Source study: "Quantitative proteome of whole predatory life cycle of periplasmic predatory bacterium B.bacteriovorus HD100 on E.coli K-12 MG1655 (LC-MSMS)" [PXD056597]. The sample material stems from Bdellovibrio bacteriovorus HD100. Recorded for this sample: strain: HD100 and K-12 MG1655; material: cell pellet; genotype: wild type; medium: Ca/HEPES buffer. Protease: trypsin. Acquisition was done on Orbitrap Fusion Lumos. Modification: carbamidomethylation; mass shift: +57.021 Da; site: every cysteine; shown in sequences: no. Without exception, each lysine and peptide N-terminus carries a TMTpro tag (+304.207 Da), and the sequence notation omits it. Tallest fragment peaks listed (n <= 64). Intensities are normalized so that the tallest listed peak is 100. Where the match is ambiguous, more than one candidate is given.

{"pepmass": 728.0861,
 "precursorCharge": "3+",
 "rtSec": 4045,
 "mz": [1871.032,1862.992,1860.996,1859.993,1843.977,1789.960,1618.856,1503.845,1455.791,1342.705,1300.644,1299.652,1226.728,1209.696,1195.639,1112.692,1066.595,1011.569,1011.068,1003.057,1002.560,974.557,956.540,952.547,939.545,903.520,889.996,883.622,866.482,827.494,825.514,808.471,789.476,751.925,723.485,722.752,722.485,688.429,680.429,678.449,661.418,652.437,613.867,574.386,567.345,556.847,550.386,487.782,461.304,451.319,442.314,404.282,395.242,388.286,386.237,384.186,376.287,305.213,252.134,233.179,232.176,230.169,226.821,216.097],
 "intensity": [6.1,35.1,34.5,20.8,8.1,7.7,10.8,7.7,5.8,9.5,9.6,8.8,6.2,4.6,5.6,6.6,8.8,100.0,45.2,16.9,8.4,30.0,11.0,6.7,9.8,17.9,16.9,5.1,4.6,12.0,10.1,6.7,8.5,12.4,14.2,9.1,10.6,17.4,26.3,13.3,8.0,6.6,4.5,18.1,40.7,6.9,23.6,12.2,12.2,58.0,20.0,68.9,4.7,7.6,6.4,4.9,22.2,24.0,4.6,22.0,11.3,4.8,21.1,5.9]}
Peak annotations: 404.282 = b_1 | 451.319 = y_1 | 974.557 = b_7 | 305.213 = whole tag | 550.386 = y_2 | 376.287 = a_1 | 574.386 = b_3 | 903.520 = b_6 | 688.429 = b_4 | 889.996 = y_14++ | 678.449 = y_3 | 461.304 = b_2 | 956.540 = b_7-H2O | 825.514 = y_4 | 789.476 = b_5 | 661.418 = y_3-NH3 | 384.186 = internal-TNAP
Suggested sequence: VGINTNAPATNFQVK, probability 0.99
Theoretical neutral mass: 2181.2403 Da
Precursor error: -1.8 ppm
Protein: Putative cell wall surface anchor family protein (Bd3267, Q6MIA0)
Protein positions: 1012-1026
Taxon: Bdellovibrio bacteriovorus
Order not fixed by the main ion series: P8-N11